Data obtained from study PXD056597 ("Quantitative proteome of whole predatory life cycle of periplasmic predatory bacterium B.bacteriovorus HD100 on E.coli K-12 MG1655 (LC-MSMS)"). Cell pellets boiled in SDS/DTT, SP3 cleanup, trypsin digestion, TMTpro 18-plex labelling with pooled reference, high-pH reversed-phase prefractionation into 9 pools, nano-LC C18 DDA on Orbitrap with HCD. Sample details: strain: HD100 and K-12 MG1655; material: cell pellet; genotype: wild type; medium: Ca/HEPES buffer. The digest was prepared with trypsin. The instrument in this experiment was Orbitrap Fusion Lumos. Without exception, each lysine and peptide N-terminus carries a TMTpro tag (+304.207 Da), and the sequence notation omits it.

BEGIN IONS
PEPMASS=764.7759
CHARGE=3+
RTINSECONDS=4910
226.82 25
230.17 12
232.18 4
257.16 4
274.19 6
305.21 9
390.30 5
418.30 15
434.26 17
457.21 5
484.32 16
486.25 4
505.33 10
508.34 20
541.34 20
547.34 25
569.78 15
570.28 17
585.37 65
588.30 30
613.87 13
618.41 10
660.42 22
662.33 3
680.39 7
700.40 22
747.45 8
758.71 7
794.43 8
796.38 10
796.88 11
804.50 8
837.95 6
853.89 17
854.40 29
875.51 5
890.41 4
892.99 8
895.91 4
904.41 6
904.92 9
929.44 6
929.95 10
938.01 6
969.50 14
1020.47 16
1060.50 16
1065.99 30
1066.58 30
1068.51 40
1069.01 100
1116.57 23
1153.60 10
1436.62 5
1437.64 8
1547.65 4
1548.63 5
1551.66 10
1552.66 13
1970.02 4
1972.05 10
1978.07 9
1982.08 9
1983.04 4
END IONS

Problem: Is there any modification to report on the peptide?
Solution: No modification to report.

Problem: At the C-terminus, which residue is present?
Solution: Residue: lysine (K).

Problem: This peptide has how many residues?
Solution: 12 residues.

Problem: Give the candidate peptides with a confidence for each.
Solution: {"LSLWFDKNGDGK": "99%"}

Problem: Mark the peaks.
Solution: 508.34 y2 | 680.39 y4 | 794.43 y5 | 613.87 y6 2+ | 837.95 y9 2+ | 938.01 y11 2+ | 418.30 b1 | 505.33 b2 | 618.41 b3 | 804.50 b4 | 1066.58 b6 | 892.99 b10 2+ | 390.30 a1 | 305.21 cleaved tag